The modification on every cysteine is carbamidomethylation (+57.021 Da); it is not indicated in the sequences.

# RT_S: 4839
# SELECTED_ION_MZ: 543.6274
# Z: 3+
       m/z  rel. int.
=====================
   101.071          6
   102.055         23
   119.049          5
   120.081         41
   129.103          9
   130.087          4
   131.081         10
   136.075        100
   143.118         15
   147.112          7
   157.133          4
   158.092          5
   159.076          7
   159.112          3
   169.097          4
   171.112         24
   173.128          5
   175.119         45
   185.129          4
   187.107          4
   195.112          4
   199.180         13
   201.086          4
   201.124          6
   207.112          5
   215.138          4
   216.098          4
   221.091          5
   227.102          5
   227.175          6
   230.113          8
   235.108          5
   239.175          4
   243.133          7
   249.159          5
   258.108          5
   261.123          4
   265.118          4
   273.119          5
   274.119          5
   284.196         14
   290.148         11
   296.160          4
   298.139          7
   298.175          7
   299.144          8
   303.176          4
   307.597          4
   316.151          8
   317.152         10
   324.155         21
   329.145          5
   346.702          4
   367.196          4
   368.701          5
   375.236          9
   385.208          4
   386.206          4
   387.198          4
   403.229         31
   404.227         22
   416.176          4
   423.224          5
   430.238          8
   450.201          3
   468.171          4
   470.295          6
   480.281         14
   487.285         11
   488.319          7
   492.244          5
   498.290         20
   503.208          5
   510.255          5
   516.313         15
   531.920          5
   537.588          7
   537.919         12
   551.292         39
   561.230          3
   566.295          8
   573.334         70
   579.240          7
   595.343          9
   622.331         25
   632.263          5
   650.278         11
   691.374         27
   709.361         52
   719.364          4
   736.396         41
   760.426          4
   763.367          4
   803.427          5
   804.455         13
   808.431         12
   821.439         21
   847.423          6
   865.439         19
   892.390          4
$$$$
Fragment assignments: y1 (175.119); y2 (303.176); y3 (404.227); y4 (551.292); y5 (622.331); y6 (709.361); y7 (808.431); y10^2+ (566.295); b5 (498.290); b6 (595.343); b8 (821.439); y1-NH3 (158.092); y3-NH3 (387.198); b5-H2O (480.281); b8-H2O (803.427); a3 (284.196); a5 (470.295); internal EVS-H2O (298.139); internal EVS (316.151); internal PPE (324.155); internal PTSV (385.208); internal VPPE (423.224); internal PPEVS (510.255); imm Q (101.071); imm E (102.055); imm F (120.081)
Match: LPTSVPPEVSAFTQR
Confidence in the match: 99%
Other candidates: n/a
Modified residues: none
Chemical formula: C73H117N19O23
Calculated mass: 1627.8570 Da
Precursor error: +2.1 ppm
Cleavages seen: 9 of 14
Precursor neutral mass: 1627.860 Da
Looks chimeric with: FSSQEALEYGLIDR/3 at m/z 543.27, with b2 (235.108); y2 (290.148); y3 (403.229); b4 (450.201); y4 (516.313); y5 (573.334); b5 (579.240); b6 (650.278); y6 (736.396); y7 (865.439)

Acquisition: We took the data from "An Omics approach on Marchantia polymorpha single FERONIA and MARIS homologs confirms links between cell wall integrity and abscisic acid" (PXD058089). Sample species: Marchantia polymorpha. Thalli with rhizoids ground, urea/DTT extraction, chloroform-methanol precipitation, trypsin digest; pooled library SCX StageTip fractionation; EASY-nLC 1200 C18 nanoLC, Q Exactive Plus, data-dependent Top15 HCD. The sample: run type: fraction series; material: thallus with rhizoids; pooled conditions: Tak-1, Tak-2, Mpfer-1, Mpmri-1; extract: strong cation exchange fractionation; fraction: SCX fraction 7. Digested with trypsin. Instrument: Q Exactive Plus, HCD.